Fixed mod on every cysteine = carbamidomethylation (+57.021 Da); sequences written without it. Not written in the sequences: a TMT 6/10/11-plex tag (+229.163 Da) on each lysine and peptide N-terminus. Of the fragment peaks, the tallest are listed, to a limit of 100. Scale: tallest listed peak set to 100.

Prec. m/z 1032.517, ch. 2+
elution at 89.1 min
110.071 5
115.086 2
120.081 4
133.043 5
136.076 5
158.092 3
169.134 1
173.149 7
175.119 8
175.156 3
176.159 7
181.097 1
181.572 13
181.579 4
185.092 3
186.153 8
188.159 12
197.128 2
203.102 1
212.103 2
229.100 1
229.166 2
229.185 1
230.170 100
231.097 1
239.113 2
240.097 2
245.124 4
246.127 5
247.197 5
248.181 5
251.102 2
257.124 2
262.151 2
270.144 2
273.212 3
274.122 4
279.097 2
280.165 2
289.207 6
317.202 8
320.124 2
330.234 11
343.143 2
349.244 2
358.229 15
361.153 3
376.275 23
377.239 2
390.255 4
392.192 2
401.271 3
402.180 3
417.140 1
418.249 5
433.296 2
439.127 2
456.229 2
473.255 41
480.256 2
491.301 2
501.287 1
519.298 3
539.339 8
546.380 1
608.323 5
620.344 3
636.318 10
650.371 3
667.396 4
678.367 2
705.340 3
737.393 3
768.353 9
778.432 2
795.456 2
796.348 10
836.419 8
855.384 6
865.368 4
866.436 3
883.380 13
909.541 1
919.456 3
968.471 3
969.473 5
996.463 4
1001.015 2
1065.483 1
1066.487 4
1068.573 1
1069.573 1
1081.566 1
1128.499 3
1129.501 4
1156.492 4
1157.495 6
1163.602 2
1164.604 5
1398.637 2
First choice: QDYCSICLQQYK, 99%
PTMs: only the fixed ones
Formula: C84[13C]8H144N20[15N]2O27S2
Monoisotopic mass: 2063.0222 Da
Intensity explained: 57%
Backbone bonds with an ion: 11 of 11
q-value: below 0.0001
Source protein: Vacuolar protein sorting-associated protein 8 homolog (Vps8, Q0P5W1)
Protein positions: 1254-1265
Taxon: Mus musculus
Measured neutral mass: 2063.019 Da
Peaks accounted for: C(cam) immonium = 133.043, Y immonium = 136.076, tag ion = 230.170, a1 = 330.234, CSI-H2O internal = 343.143, b1 = 358.229, CSI internal = 361.153, y1 = 376.275, CLQ internal = 402.180, DYC internal = 439.127, b2-NH3 = 456.229, b2 = 473.255, y2 = 539.339, a3 = 608.323, b3 = 636.318, y3-NH3 = 650.371, y3 = 667.396, a4 = 768.353, y4-NH3 = 778.432, y4 = 795.456, b4 = 796.348, a5 = 855.384, b5-H2O = 865.368, b5 = 883.380, a6 = 968.471, b6 = 996.463, y6 = 1068.573, y6 iso1 = 1069.573, a7 = 1128.499, b7 = 1156.492, b7 iso1 = 1157.495
Probably mixed in: STTTTDM(ox)ITEVGTAFSR [z=2] - y1 = 175.119, y2 = 262.151, b2 = 418.249, y4 = 480.256, b3 = 519.298, b4 = 620.344, y7 = 737.393, b6 = 836.419, y8 = 866.436

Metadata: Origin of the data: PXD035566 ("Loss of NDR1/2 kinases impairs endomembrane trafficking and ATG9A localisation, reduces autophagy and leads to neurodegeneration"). In terms of species, the sample is from Mus musculus. The sample: strain: C57BL/6J background; material: hippocampus; time: postnatal day 20; extract: total proteome (phospho-enrichment flow-through), high-pH reversed-phase fraction; tmt mix: 5 control and 5 Ndr1/2 double knockout hippocampi; fraction: high-pH fraction 4. The protease here was trypsin. The fragmentation method was HCD, and the measurements were made on Orbitrap Eclipse.